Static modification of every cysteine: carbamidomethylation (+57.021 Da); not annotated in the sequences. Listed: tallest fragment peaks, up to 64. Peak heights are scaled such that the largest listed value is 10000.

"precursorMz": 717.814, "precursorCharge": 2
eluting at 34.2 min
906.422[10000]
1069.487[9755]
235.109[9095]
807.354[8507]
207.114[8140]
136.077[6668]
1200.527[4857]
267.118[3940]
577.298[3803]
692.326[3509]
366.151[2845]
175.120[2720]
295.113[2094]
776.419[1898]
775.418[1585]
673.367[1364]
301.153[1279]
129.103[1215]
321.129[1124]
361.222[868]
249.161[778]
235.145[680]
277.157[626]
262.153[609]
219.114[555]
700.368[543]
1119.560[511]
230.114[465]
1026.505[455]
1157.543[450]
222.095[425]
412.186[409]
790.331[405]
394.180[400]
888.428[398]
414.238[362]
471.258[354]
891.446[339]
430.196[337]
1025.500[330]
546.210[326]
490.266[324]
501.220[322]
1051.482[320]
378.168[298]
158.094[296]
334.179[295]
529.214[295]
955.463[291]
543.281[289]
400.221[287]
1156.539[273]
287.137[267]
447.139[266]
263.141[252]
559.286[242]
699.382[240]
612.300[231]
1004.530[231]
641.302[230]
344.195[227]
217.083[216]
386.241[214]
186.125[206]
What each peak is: {"175.120": "y1", "262.153": "y2", "361.222": "y3", "490.266": "y4", "577.298": "y5", "692.326": "y6", "807.354": "y7", "906.422": "y8", "1069.487": "y9", "1200.527": "y10", "235.109": "b2", "366.151": "b3", "529.214": "b4", "158.094": "y1-NH3", "344.195": "y3-NH3", "559.286": "y5-H2O", "790.331": "y7-NH3", "1051.482": "y9-H2O", "207.114": "a2", "501.220": "a4", "217.083": "SE internal", "235.145": "YV-CO internal", "263.141": "YV internal", "267.118": "YM-CO internal", "295.113": "YM internal", "378.168": "YVD internal", "394.180": "MYV internal", "447.139": "DDSE internal", "136.077": "immonium Y"}
Possible identities:
1. AYMYVDDSEVSR (99%)
PTMs: none | Formula: C61H91N15O23S | Theoretical neutral mass: 1433.6133 Da | Bond coverage: 10 of 11 | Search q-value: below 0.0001 | Neutral mass: 1433.613 Da | Order taken from the database: A1-Y2

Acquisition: The peptides result from digestion with trypsin. Tandem mass spectra were obtained on Orbitrap Exploris 480 by means of HCD fragmentation.